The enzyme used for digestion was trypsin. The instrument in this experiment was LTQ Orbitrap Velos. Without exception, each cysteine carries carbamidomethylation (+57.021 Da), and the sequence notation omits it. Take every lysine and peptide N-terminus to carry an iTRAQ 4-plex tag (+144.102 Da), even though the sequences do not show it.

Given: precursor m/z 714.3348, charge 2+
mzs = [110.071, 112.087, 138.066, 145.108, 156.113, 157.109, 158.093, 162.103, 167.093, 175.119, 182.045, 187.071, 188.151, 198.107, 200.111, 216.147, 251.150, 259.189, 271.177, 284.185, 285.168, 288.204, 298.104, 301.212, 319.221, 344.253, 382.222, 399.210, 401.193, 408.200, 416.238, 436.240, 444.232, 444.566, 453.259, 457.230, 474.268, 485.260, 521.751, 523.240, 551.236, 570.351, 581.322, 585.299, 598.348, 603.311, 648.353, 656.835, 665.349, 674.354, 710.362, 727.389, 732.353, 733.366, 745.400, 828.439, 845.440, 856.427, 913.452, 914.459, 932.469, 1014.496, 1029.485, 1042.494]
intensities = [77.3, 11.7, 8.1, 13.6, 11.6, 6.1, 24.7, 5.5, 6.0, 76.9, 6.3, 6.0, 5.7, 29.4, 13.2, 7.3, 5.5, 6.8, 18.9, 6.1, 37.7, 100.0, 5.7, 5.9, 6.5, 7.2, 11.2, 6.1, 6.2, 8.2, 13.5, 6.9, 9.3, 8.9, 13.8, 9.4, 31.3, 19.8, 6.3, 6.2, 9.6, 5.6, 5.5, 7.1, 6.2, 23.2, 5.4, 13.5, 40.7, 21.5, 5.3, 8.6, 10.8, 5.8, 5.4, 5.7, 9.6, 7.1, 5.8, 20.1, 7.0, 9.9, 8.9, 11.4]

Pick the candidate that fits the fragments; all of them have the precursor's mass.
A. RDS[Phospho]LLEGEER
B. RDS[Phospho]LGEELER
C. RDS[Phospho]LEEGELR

C
A count of matched b and y ions gives 5 for A, 5 for B and 8 for C.

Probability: 99%
Assignments:
y2: 288.20
y1: 175.12
precursor-H3PO4(2+): 665.35
y4: 474.27
y1-NH3: 158.09
y5: 603.31
y8-H3PO4: 914.46
b3-H3PO4: 485.26
y2-NH3: 271.18
intact tag: 145.11
b2: 416.24
immonium R-NH3: 112.09
b8-H3PO4: 1042.49
y6: 732.35
y7: 845.44
y9-H3PO4: 1029.49
b5-H3PO4: 727.39
y5-H2O: 585.30
b6-H3PO4: 856.43
b8-H3PO4(2+): 521.75
b4-H3PO4: 598.35
y1-H2O: 157.11
b2-NH3: 399.21
EG internal: 187.07
b1: 301.21
y6+i: 733.37
b7-H3PO4: 913.45